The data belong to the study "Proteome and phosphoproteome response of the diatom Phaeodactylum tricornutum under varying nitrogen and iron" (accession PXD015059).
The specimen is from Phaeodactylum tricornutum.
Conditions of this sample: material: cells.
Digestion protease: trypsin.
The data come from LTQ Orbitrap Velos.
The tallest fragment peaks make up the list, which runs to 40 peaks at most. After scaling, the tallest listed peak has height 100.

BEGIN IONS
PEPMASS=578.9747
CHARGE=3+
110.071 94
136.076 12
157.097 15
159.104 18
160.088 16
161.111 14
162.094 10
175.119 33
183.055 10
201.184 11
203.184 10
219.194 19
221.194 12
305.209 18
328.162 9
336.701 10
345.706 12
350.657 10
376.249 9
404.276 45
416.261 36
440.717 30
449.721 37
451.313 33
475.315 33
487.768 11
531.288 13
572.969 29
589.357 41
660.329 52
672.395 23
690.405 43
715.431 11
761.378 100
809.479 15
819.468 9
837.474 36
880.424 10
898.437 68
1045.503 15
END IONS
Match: [iTRAQ8plex]-VANTFHTEDLQR (confidence 99%)
Molecular formula: C68[13C]7H119N22[15N]O24 | Theoretical neutral mass: 1733.9004 Da | Error: +1.1 ppm | Bond coverage: 10 of 11 | Source protein: Uncharacterized protein (PHATRDRAFT_44652, B7FUT8) | Residues the ladder does not order: L10-Q11
What each peak is: H immonium = 110.071, y1 = 175.119, tag ion = 305.209, b1 = 404.276, y3 = 416.261, y7-18^2 = 440.717, y7^2 = 449.721, b2 = 475.315, b6^2 = 487.768, y4 = 531.288, precursor-18^3 = 572.969, b3 = 589.357, y5 = 660.329, b4-18 = 672.395, b4 = 690.405, y6 = 761.378, a5 = 809.479, b5-18 = 819.468, b5 = 837.474, y7-18 = 880.424, y7 = 898.437, y8 = 1045.503